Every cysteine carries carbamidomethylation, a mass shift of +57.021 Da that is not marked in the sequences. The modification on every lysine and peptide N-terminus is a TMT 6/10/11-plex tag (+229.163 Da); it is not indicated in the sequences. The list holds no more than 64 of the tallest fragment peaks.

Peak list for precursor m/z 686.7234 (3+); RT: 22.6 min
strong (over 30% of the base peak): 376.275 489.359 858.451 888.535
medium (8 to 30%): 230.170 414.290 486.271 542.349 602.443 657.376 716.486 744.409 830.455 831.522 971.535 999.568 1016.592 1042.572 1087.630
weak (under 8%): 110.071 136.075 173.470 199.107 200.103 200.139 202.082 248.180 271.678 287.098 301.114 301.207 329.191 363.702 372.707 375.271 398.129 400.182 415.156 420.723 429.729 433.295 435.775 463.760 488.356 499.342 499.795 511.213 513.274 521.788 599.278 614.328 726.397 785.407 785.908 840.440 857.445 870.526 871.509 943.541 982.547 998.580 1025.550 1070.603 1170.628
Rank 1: ALQDSNIAQGDNLIK
Confidence: 0.99
Molecular formula: C83[13C]8H154N22[15N]2O29
Intensity explained: 82%
Bond coverage: 13 of 14
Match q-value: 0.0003
Taxon: Chaetomium thermophilum
Neutral mass: 2057.148 Da
Order not shown by the fragments: G10-D11
Marked peaks: 376.275 is y1 | 489.359 is y2 | 602.443 is y3 | 716.486 is y4 | 888.535 is y6 | 1016.592 is y7 | 1087.630 is y8 | 301.207 is b1 | 414.290 is b2 | 542.349 is b3 | 657.376 is b4 | 744.409 is b5 | 858.451 is b6 | 971.535 is b7 | 1042.572 is b8 | 1170.628 is b9 | 870.526 is y6-H2O | 871.509 is y6-NH3 | 998.580 is y7-H2O | 999.568 is y7-NH3 | 499.795 is y7-H2O(2+) | 1070.603 is y8-NH3 | 726.397 is b5-H2O | 840.440 is b6-H2O | 1025.550 is b8-NH3 | 830.455 is a6 | 943.541 is a7 | 200.103 is internal AQ | 202.082 is internal SN | 287.098 is internal GDN | 301.114 is internal QGD | 400.182 is internal GDNL | 415.156 is internal QGDN | 230.170 is tag ion

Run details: Taxonomy: Thermochaetoides thermophila. Recorded for this sample: strain: CGMCC 3.17990; material: mycelium; medium: CCM medium; time: 3 days growth; temperature: 30, 50 and 55 °C mixed in one TMT set; fraction: 17. Proteolysis was carried out with trypsin. Acquired on Q Exactive Plus with HCD.